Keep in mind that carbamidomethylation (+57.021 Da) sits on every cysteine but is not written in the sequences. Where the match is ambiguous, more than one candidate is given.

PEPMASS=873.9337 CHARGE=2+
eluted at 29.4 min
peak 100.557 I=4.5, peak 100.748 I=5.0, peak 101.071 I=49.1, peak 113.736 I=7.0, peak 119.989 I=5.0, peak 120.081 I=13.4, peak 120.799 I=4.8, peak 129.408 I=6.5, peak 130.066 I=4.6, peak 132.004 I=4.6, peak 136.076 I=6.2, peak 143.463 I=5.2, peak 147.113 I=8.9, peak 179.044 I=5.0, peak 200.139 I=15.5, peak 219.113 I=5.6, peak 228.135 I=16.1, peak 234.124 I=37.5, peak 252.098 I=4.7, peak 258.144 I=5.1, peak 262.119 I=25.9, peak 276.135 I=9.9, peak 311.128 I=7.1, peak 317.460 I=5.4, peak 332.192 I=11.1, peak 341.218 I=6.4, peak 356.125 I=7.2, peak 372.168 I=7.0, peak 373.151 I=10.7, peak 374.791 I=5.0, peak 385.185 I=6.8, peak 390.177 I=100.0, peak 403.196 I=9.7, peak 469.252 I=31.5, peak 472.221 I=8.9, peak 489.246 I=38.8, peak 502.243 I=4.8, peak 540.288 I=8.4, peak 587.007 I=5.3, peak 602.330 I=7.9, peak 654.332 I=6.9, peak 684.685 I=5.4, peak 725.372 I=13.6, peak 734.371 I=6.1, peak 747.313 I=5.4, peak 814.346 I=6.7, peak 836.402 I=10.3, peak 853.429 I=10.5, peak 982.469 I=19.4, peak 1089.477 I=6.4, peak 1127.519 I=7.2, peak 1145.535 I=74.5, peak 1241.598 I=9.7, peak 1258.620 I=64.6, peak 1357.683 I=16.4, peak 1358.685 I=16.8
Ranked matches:
1. NFQVIYEQANAHGQK, probability 0.99
Modifications: none
Chemical formula: C77H115N23O24
Calculated mass: 1745.8485 Da
Precursor error: +2.5 ppm
Bonds covered: 12 of 14
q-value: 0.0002
Order taken from the database: N1-F2, G13-Q14
Fragment annotation: y1 at 147.11, y3 at 332.19, y4 at 469.25, y5 at 540.29, y6 at 654.33, y7 at 725.37, y8 at 853.43, y9 at 982.47, y10 at 1145.54, y11 at 1258.62, y12 at 1357.68, b2 at 262.12, b3 at 390.18, b4 at 489.25, b5 at 602.33, y2-NH3 at 258.14, y8-NH3 at 836.40, y10-H2O at 1127.52, y11-NH3 at 1241.60, y13-H2O++ at 734.37, b3-H2O at 372.17, b3-NH3 at 373.15, b4-NH3 at 472.22, a2 at 234.12, internal QV-CO at 200.14, internal QV at 228.14, internal FQ at 276.14, internal QVI at 341.22, internal QANA at 385.19, immonium Q at 101.07, immonium F at 120.08, immonium Y at 136.08, y12 13C at 1358.69

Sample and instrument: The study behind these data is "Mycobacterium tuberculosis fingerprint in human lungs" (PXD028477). The study's record names Homo sapiens and Mycobacterium tuberculosis H37Rv. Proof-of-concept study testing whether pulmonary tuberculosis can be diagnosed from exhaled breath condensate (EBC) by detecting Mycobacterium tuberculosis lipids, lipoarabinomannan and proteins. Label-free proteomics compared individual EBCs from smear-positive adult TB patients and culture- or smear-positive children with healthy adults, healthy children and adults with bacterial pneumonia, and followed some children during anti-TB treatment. The sample: material: exhaled breath condensate; extract: total protein, trypsin digest. Digest: trypsin. The instrument used was Q Exactive HF-X.